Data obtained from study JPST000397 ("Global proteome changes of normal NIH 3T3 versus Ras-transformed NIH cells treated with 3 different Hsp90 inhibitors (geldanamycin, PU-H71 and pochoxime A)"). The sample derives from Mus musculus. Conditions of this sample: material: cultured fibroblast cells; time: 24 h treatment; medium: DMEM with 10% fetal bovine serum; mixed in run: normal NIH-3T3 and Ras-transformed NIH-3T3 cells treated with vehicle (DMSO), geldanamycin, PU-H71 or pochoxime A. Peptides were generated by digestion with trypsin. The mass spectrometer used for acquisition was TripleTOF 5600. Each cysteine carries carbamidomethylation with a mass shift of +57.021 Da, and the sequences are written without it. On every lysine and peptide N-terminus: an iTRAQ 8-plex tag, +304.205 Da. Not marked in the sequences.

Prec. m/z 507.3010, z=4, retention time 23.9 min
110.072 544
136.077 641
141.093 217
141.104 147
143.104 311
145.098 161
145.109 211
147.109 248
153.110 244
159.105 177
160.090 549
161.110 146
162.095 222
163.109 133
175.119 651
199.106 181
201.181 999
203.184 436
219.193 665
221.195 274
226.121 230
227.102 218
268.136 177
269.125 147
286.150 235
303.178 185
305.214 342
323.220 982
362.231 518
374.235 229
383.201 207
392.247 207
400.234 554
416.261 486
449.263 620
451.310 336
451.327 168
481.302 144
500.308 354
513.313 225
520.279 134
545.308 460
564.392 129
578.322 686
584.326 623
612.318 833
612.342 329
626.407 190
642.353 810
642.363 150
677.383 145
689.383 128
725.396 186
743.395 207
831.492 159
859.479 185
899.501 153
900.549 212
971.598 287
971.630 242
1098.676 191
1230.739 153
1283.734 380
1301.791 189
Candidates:
1. SGYLAGDKLLPQR 99%
Modifications: only the fixed ones; Theoretical neutral mass: 2025.1832 Da; Mass error: -4.1 ppm; Explained intensity: 28%; Bonds covered: 10 of 12; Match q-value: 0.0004; Protein: Moesin (Msn, P26041); Protein positions: 144-156; Measured neutral mass: 2025.175 Da; Order not fixed by the main ion series: G6-K8
Identified fragments: 175.119 -> y1, 303.178 -> y2, 400.234 -> y3, 513.313 -> y4, 626.407 -> y5, 1230.739 -> y8, 1301.791 -> y9, 392.247 -> b1, 449.263 -> b2, 612.318 -> b3, 286.150 -> y2-17, 383.201 -> y3-17, 584.326 -> a3, 136.077 -> immonium Y, 305.214 -> whole tag